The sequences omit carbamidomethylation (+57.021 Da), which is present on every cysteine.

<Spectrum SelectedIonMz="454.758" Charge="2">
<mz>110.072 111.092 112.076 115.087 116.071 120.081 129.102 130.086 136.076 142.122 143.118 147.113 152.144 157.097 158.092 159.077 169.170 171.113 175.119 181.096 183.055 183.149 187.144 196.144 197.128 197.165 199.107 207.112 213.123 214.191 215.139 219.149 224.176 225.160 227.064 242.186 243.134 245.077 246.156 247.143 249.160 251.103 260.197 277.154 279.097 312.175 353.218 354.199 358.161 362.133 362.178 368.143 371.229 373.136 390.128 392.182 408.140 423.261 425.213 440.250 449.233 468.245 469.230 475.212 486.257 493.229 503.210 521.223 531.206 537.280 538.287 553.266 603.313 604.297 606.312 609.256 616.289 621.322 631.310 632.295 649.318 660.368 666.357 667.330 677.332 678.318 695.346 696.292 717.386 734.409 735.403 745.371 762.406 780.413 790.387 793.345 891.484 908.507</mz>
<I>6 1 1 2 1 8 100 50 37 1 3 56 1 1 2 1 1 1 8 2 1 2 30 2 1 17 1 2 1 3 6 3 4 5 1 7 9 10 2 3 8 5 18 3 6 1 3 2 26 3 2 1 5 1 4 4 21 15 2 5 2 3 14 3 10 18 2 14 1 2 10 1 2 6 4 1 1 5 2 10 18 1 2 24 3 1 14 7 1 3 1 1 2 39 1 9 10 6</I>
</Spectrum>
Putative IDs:
- KLEDYIK (0.99)
Mods: none
Formula: C42H69N9O13
Calculated mass: 907.5015 Da
Backbone bonds with an ion: 6 of 6
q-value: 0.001
What each peak is: 129.102: y1-H2O, 130.086: y1-NH3, 136.076: Y immonium, 147.113: y1, 214.191: a2, 215.139: int LE-CO, 224.176: b2-H2O, 225.160: b2-NH3, 242.186: b2, 243.134: int LE, 245.077: int ED, 249.160: int YI-CO, 251.103: int DY-CO, 260.197: y2, 277.154: int YI, 279.097: int DY, 353.218: b3-H2O, 354.199: b3-NH3, 358.161: int LED, 371.229: b3, 390.128: int EDY-H2O, 392.182: int DYI, 408.140: int EDY, 423.261: y3, 468.245: b4-H2O, 469.230: b4-NH3, 486.257: b4, 521.223: int LEDY, 538.287: y4, 621.322: a5, 631.310: b5-H2O, 632.295: b5-NH3, 649.318: b5, 667.330: y5, 734.409: a6, 745.371: b6-NH3, 762.406: b6, 780.413: y6, 908.507: prec

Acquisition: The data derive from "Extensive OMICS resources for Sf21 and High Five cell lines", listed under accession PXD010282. Species in the dataset: Spodoptera frugiperda and Trichoplusia ni. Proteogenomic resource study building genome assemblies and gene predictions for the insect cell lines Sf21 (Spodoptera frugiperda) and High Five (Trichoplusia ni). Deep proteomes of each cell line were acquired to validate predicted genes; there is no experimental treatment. Sample conditions: strain: Sf21; material: cells; extract: tryptic peptides, high pH reversed-phase prefractionated; method: MaxQuant Andromeda peak list, HCD FTMS. Proteins were subjected to digestion with trypsin. Peaks come from MaxQuant's processed lists, in which most multiply charged fragments are given as 1+.